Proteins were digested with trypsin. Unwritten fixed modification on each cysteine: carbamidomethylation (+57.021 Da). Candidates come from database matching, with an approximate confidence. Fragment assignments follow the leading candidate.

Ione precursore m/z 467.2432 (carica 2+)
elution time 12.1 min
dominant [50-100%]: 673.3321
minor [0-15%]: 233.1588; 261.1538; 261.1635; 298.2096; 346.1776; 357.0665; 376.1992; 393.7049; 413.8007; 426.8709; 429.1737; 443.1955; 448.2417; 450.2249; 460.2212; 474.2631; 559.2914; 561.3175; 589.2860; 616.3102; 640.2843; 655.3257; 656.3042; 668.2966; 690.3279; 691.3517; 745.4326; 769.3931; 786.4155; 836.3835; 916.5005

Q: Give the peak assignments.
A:
- y3 +GNR, 346.18
- y4 +N, 460.22
- y5 +V, 559.29
- y6 +G, 616.31
- y7 +G, 673.33
- y8 +L, 786.42
- y8^2+, 393.70
- b2 +FL, 261.15
- b5 +GGV, 474.26
- y4-NH3, 443.20
- y7-NH3, 656.30
- y8-NH3, 769.39
- a2, 233.16

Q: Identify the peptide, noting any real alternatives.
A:
1. FLGGVNGNR, 99%